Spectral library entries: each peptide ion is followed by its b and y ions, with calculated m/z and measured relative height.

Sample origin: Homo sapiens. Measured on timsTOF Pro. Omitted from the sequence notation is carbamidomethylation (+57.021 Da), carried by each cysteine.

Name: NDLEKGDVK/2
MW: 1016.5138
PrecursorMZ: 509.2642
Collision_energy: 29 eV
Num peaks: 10
246.181 50 y2
343.161 60 b3
418.230 100 y4
472.204 66 b4
546.325 68 y5
600.299 49 b5
675.367 57 y6
772.347 55 b7
788.451 50 y7
871.416 47 b8

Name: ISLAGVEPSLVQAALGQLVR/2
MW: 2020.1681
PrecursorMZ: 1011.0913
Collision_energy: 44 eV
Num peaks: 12
387.271 73 y3
541.334 58 b6
670.377 41 b7
685.436 36 y6
827.510 81 y8
955.568 25 y9
1054.637 47 y10
1194.673 39 b12
1254.753 100 y12
1351.806 49 y13
1480.848 67 y14
1636.938 42 y16

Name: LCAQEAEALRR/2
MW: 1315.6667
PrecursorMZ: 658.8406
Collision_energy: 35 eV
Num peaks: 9
331.220 100 y2
345.159 72 b3
515.341 8 y4
602.260 89 b5
673.297 63 b6
715.421 50 y6
844.464 42 y7
1043.559 57 y9
1142.562 51 b10

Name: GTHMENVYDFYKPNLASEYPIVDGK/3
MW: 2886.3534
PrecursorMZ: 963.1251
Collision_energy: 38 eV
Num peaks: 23
427.176 86 b4
556.218 33 b5
628.366 30 y6
670.261 27 b6
701.864 93 y13++
743.327 73 b12++
769.330 27 b7
791.430 34 y7
920.472 34 y8
932.393 41 b8
940.935 65 b16++
984.451 18 b17++
1007.504 40 y9
1047.420 10 b9
1048.973 100 b18++
1060.023 71 y18++
1078.542 52 y10
1166.578 73 y20++
1194.488 41 b10
1231.100 46 y21++
1285.107 55 b22++
1296.620 40 y22++
1342.620 6 b23++

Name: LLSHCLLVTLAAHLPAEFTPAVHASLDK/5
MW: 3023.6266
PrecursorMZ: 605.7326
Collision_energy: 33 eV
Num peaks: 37
262.140 25 y2
314.207 22 b3
375.224 8 y3
419.236 13 b7++
451.266 26 b4
462.256 20 y4
469.259 62 y9++
519.294 9 b9++
519.783 19 y10++
533.293 17 y5
593.317 18 y11++
611.297 24 b5
657.838 14 y12++
670.352 85 y6
693.357 18 y13++
715.403 12 b13++
724.381 68 b6
741.883 23 y14++
769.420 100 y7
771.945 22 b14++
798.425 26 y15++
820.471 14 b15++
837.465 27 b7
840.457 21 y8
920.511 31 b17++
936.534 16 b8
937.510 84 y9
994.534 16 y19++
1037.581 18 b9
1038.558 14 y10
1045.057 17 y20++
1150.665 14 b10
1185.626 16 y11
1221.702 9 b11
1314.669 10 y12
1385.706 9 y13
1482.759 5 y14

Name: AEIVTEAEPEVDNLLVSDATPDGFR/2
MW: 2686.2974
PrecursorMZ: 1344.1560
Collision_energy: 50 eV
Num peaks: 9
314.171 62 b3
591.289 100 y5
643.330 14 b6
692.336 60 y6
714.367 64 b7
843.409 40 b8
878.400 55 y8
965.432 50 y9
1064.501 39 y10

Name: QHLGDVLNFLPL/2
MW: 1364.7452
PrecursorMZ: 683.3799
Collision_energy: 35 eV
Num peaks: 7
342.239 92 y3
551.257 46 b5
650.326 54 b6
763.410 43 b7
877.453 36 b8
1024.521 100 b9
1137.605 48 b10

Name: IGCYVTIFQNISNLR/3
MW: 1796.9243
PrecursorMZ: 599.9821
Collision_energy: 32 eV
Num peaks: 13
331.143 45 b3
402.246 59 y3
489.278 46 y4
496.270 100 y8++
602.362 71 y5
694.323 66 b6
716.405 63 y6
807.407 72 b7
842.927 39 y14++
844.464 54 y7
954.475 21 b8
991.532 74 y8
1104.616 80 y9

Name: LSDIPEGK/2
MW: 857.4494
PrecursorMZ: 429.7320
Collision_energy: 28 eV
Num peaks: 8
204.134 36 y2
316.150 27 b3
333.177 89 y3
430.230 100 y4
543.314 40 y5
658.341 34 y6
712.351 29 b7
745.373 51 y7